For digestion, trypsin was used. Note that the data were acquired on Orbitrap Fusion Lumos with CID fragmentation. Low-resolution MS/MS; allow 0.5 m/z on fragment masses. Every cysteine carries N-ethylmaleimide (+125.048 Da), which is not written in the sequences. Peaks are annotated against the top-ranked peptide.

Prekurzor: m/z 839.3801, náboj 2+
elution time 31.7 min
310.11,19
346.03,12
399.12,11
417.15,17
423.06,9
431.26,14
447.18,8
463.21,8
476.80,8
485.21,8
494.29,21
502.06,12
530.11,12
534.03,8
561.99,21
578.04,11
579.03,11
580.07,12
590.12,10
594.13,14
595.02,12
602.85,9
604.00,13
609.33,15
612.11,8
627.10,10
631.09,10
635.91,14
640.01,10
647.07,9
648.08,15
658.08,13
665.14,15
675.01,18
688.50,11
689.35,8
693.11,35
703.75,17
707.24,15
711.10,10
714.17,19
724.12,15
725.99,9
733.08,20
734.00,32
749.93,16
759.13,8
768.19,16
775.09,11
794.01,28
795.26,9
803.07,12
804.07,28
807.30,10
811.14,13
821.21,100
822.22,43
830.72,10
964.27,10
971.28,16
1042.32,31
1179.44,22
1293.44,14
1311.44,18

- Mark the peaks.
  y2 310.11; y5 627.10; y6 714.17; y8 971.28; y9 1042.32; y10 1179.44; y10++ 590.12; y11 1293.44; y12++ 703.75; y13++ 768.19; b7 707.24; b9 964.27; b12 1311.44; a8 807.30

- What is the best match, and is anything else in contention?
  AAELNHAQESMEGYK
Estimated confidence: high

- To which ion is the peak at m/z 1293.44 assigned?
  You are looking at y11 at m/z 1293.44, which corresponds to the last 11 residues (NHAQESMEGYK), charge 1+.

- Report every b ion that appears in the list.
  b7, b9 and b12.

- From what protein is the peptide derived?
  Keratin, type II cuticular Hb1 (Krt81, Q9ERE2), residues 177 to 191 (shared; other genes: 2).

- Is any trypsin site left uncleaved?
  Zero missed sites.